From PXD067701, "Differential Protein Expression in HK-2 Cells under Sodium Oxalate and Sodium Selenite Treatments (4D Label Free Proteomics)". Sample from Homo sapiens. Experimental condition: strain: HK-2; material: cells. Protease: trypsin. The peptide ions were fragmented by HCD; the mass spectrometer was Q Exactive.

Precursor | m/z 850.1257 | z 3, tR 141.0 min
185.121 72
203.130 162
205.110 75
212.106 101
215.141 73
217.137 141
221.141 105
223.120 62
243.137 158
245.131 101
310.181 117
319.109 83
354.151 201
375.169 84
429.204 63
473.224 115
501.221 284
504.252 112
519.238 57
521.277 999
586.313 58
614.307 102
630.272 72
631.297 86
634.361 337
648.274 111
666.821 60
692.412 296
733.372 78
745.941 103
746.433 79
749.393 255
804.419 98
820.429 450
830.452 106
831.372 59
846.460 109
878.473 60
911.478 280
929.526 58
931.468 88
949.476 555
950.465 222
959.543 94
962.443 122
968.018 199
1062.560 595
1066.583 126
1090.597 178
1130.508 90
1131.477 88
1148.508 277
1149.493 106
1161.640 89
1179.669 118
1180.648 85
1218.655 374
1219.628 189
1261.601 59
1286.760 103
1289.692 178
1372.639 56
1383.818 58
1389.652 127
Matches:
- C[Pyro-carbamidomethyl]LPFIIGC[Carbamidomethyl]NPTILHVHELYIR - 0.40
- anything else - 0.60
Fragment annotation: {"y6": 830.452, "y7": 929.526, "y8": 1066.583, "y9": 1179.669, "y12²⁺": 745.941, "y15²⁺": 911.478, "y16²⁺": 968.018, "b3": 354.151, "b4": 501.221, "b5": 614.307, "y9-H2O": 1161.640, "a4": 473.224, "a5": 586.313}